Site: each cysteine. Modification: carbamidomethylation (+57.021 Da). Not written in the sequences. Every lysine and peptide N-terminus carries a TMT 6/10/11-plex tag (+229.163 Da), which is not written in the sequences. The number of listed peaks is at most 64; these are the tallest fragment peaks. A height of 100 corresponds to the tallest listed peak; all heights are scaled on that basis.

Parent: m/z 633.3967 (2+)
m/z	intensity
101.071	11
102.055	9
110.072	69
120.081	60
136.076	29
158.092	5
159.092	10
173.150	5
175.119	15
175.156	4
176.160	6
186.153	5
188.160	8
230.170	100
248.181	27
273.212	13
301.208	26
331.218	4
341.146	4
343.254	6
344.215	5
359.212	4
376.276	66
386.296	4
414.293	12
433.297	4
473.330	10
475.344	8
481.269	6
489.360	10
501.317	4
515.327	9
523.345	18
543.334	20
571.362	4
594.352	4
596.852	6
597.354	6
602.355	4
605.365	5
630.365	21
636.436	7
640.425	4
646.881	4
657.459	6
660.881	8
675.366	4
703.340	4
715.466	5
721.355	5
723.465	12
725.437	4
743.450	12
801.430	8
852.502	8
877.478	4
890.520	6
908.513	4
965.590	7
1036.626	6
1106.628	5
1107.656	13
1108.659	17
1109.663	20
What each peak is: 376.276 y1, 523.345 y2, 636.436 y3, 723.465 y4, 852.502 y5, 965.590 y6, 301.208 b1, 414.293 b2, 543.334 b3, 630.365 b4, 743.450 b5, 890.520 b6, 725.437 b5-H2O, 273.212 a1, 386.296 a2, 102.055 E immonium, 120.081 F immonium, 230.170 cleaved tag
Proposed sequence: ALESIFK (prob. 0.99)
Molecular formula: C54[13C]8H102N10[15N]2O15
Monoisotopic mass: 1264.7797 Da
Precursor mass error: -0.6 ppm
Order not shown by the fragments: none

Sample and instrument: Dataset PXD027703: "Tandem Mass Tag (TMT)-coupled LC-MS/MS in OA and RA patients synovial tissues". The material is from Homo sapiens. The sample: run type: fraction series; material: synovial tissue; mixed groups: rheumatoid arthritis pools and osteoarthritis pools; extract: high pH reversed-phase peptide fraction. Protein digestion was performed with trypsin. Recorded with HCD fragmentation (instrument: Q Exactive).